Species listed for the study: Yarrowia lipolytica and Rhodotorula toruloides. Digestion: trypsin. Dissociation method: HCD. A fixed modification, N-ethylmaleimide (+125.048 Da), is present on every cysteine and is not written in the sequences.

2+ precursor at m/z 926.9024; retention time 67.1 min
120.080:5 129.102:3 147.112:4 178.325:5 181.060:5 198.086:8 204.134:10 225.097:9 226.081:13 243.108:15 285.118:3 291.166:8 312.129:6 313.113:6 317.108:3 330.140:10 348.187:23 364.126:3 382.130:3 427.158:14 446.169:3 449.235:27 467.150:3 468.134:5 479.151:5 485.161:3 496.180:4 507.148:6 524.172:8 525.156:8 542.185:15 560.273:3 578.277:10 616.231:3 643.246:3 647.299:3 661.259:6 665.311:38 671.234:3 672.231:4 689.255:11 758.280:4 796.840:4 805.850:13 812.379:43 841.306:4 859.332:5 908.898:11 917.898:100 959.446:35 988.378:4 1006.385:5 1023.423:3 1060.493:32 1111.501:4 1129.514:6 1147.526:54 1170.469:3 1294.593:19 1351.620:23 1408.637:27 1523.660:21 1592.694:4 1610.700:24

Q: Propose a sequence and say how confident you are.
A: QNSN[Deamidated]GGFSTFFSETGSGK, 99%

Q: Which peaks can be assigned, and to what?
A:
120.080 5 F immonium
129.102 3 y1-H2O
147.112 4 y1
178.325 5 unassigned
181.060 5 unassigned
198.086 8 unassigned
204.134 10 y2
225.097 9 b2-H2O
226.081 13 b2-NH3
243.108 15 b2
285.118 3 unassigned
291.166 8 y3
312.129 6 b3-H2O
313.113 6 b3-NH3
317.108 3 internal NSN[Deamidated]
330.140 10 b3
348.187 23 y4
364.126 3 unassigned
382.130 3 unassigned
427.158 14 b4-H2O
446.169 3 unassigned
449.235 27 y5
467.150 3 unassigned
468.134 5 unassigned
479.151 5 unassigned
485.161 3 b5-NH3
496.180 4 unassigned
507.148 6 unassigned
524.172 8 unassigned
525.156 8 unassigned
542.185 15 b6-NH3
560.273 3 y6-H2O
578.277 10 y6
616.231 3 unassigned
643.246 3 unassigned
647.299 3 y7-H2O
661.259 6 unassigned
665.311 38 y7
671.234 3 unassigned
672.231 4 unassigned
689.255 11 b7-NH3
758.280 4 unassigned
796.840 4 y16-H2O 2+
805.850 13 y16 2+
812.379 43 y8
841.306 4 unassigned
859.332 5 unassigned
908.898 11 unassigned
917.898 100 prec-H2O 2+
959.446 35 y9
988.378 4 unassigned
1006.385 5 unassigned
1023.423 3 b10-H2O
1060.493 32 y10
1111.501 4 unassigned
1129.514 6 y11-H2O
1147.526 54 y11
1170.469 3 unassigned
1294.593 19 y12
1351.620 23 y13
1408.637 27 y14
1523.660 21 y15
1592.694 4 y16-H2O
1610.700 24 y16

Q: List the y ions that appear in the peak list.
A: y1, y2, y3, y4, y5, y6, y7, y8, y9, y10, y11, y12, y13, y14, y15 and y16.

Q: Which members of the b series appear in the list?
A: b2 and b3.